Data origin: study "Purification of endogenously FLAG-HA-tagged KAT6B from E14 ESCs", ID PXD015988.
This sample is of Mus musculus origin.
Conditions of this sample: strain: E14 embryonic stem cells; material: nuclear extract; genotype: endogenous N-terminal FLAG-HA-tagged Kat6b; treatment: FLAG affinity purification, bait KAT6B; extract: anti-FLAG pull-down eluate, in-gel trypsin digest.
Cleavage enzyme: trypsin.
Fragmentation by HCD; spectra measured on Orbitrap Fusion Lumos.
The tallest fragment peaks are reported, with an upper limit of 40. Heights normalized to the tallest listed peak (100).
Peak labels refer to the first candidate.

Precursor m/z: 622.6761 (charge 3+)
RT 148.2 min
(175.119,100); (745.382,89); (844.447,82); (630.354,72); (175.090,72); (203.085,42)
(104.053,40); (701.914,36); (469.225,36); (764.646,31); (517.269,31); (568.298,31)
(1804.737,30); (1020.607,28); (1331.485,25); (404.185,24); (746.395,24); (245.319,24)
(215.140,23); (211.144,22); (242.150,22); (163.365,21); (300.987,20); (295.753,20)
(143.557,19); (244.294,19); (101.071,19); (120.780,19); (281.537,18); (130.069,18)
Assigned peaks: 175.119 -> y1, 404.185 -> y3, 517.269 -> y4, 630.354 -> y5, 745.382 -> y6, 844.447 -> y7, 215.140 -> a2, 469.225 -> internal PLEE, 568.298 -> internal PLEEV
Shortlist:
1. ELPLEEVLVVDLINDR (90%)
Modified residues: none | Formula: C83H140N20O28 | Calculated mass: 1865.0146 Da | Intensity explained: 46% | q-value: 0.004 | Protein match: DENN domain-containing protein 2A (Dennd2a, Q8C4S8) | Residues: 823-838 | Protein's organism: Mus musculus | Measured neutral mass: 1865.006 Da | Order not shown by the fragments: E1-V9, N14-D15